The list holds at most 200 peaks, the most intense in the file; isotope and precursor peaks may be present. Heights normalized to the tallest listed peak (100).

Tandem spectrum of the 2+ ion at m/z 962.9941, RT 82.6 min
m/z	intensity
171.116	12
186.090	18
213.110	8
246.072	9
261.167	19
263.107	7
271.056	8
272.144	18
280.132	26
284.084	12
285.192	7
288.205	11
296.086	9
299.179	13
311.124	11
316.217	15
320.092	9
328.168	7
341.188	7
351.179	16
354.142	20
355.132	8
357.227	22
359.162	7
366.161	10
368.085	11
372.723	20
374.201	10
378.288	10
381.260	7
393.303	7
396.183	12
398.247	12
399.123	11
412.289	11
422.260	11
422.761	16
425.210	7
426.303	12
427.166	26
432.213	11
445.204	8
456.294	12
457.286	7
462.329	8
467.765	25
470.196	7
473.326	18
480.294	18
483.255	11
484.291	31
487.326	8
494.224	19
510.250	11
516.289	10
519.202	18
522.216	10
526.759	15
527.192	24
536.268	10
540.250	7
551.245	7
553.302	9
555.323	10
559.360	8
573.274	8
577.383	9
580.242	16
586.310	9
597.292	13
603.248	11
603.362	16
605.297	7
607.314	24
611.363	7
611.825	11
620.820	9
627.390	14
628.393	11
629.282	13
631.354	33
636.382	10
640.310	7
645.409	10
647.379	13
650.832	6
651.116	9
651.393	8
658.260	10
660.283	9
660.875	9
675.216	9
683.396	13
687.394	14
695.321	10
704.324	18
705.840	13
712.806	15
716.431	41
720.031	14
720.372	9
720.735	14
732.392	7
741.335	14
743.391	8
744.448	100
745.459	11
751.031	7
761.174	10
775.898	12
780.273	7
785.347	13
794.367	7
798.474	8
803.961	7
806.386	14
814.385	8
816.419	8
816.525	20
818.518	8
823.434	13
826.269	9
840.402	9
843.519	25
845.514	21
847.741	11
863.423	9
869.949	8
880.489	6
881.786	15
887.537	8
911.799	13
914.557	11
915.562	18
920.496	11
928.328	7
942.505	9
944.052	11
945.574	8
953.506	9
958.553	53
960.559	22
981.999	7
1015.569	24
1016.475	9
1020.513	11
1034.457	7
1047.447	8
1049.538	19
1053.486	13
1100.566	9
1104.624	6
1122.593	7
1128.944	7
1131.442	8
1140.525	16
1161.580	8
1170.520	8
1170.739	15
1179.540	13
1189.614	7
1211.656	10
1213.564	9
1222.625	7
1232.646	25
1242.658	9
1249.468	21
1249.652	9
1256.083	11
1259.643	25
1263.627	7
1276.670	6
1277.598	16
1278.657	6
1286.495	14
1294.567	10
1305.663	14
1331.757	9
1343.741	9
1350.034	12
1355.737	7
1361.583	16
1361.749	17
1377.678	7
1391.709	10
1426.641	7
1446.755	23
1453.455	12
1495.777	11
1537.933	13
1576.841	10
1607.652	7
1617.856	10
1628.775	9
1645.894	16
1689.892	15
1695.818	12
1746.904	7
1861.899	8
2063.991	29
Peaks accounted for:
| m/z | ion |
|---|---|
| 280.132 | y2 +NF |
| 484.291 | b4 |
| 631.354 | b5 +F |
| 744.448 | b6 +L |
| 843.519 | b7 +V |
| 958.553 | b8 +D |
| 1015.569 | b9 +G |
| 1189.614 | b11 +SS |
| 1276.670 | b12 +S |
| 1446.755 | b14 +LG |
| 1645.894 | b16 +QA |
| 823.434 | b16²⁺ |
| 263.107 | y2-NH3 |
| 806.386 | y8-NH3 |
| 1277.598 | y13-NH3 |
| 586.310 | b11-H2O²⁺ |
| 1259.643 | b12-NH3 |
| 357.227 | a3 |
| 456.294 | a4 |
| 359.162 | VDGS internal |
Matches:
  RDIVFLVDGSSSLGQANF: probable
Modified residues: none | Measured neutral mass: 1923.974 Da | Residues whose order the peaks leave open: R1-V4, L13-G14, Q15-A16, N17-F18

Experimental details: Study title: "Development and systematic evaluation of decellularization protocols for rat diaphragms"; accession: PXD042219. The specimen is from Rattus norvegicus. The digest was prepared with trypsin. The mass spectrometer used for acquisition was impact II.